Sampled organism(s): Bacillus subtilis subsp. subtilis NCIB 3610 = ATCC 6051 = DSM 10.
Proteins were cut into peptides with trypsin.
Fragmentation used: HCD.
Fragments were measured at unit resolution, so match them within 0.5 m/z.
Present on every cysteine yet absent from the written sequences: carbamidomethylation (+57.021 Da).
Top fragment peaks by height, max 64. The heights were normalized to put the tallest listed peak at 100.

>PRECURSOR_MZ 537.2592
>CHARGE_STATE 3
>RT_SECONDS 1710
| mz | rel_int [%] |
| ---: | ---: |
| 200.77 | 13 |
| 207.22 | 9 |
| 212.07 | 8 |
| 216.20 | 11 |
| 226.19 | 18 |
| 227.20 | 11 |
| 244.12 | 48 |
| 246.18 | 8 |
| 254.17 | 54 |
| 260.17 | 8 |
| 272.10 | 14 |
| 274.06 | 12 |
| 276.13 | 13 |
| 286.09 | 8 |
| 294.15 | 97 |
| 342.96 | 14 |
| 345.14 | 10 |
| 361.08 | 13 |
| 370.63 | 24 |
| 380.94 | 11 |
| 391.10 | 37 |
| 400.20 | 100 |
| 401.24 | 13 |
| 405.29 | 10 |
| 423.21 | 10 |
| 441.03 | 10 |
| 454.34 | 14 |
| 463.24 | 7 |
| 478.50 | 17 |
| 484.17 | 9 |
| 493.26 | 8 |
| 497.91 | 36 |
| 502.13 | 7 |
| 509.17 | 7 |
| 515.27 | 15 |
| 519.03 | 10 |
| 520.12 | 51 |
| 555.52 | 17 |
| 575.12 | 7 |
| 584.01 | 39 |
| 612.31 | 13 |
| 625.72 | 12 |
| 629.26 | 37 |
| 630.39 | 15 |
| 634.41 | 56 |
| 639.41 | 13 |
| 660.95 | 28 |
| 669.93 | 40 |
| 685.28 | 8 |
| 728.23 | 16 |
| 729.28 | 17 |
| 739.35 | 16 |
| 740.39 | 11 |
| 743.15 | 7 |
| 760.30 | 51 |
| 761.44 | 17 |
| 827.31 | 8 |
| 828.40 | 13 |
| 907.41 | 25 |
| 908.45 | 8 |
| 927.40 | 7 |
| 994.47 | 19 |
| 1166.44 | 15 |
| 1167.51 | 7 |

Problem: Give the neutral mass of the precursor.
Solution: In daltons, 1608.756, from (m/z − 1.00728) × 3.

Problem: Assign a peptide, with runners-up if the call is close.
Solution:
1) GTIATGDSFMNDPKR (prob. 99%)

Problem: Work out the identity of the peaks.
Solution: 200.77 is y3++, 244.12 is a3+, 254.17 is b3-H2O+, 272.10 is b3+, 286.09 is y2-NH3+, 370.63 is y9+++, 400.20 is y3+, 401.24 is y3+ isotope, 423.21 is y11+++, 454.34 is y7++, 497.91 is y8++, 515.27 is y4+, 555.52 is y9++, 584.01 is y10++, 629.26 is y5+, 630.39 is y5+ isotope, 634.41 is y11++, 669.93 is y12++, 685.28 is b8-H2O+, 760.30 is y6+, 761.44 is y6+ isotope, 907.41 is y7+, 908.45 is y7+ isotope, 994.47 is y8+, 1166.44 is y10+, 1167.51 is y10+ isotope

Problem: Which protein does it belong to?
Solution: 5'-methylthioadenosine/S-adenosylhomocysteine nucleosidase (mtnN, O32028), residues 144 to 158.